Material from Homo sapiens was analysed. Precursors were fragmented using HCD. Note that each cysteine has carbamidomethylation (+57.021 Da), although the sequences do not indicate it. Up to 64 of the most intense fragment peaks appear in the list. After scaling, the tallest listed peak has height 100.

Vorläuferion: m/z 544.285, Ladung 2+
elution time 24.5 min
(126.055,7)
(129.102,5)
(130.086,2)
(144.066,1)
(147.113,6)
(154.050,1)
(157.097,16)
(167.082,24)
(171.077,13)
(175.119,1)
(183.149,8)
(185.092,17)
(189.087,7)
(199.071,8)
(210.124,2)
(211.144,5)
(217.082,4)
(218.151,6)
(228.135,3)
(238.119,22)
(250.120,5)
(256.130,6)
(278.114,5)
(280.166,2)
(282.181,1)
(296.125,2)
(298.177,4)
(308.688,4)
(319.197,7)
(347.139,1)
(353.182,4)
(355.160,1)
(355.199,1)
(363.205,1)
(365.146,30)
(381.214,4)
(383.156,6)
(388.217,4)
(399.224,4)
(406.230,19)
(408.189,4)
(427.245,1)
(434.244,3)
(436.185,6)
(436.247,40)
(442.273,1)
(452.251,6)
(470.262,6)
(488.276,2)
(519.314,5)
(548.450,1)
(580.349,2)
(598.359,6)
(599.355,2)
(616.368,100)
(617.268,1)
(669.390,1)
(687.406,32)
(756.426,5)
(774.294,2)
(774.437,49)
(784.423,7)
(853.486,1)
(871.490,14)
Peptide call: ESPSAPISTAK (confidence 0.99)
PTMs: none | Molecular formula: C46H78N12O18 | Calculated monoisotopic mass: 1086.5557 Da | Cleavages seen: 9 of 10 | Precursor neutral mass: 1086.555 Da
Annotated peaks:
- y1 +K, 147.113
- y2 +A, 218.151
- y3 +T, 319.197
- y4 +S, 406.230
- y5 +I, 519.314
- y6 +P, 616.368
- y6^2, 308.688
- y7 +A, 687.406
- y8 +S, 774.437
- y9 +P, 871.490
- y9^2, 436.247
- b2 +ES, 217.082
- y1-H2O, 129.102
- y1-NH3, 130.086
- y4-H2O, 388.217
- y6-H2O, 598.359
- y7-H2O, 669.390
- y8-H2O, 756.426
- y9-H2O, 853.486
- y9-H2O^2, 427.245
- b2-H2O, 199.071
- b3-H2O, 296.125
- b4-H2O, 383.156
- a2, 189.087
- int(SP-CO), 157.097
- int(SP-H2O), 167.082
- int(PI-CO), 183.149
- int(SP), 185.092
- int(PI), 211.144
- int(PSA-H2O), 238.119
- int(PSA), 256.130
- int(PIS-H2O), 280.166
- int(API), 282.181
- int(PIS), 298.177
- int(PSAP), 353.182
- int(PIST), 399.224
- int(PISTA), 470.262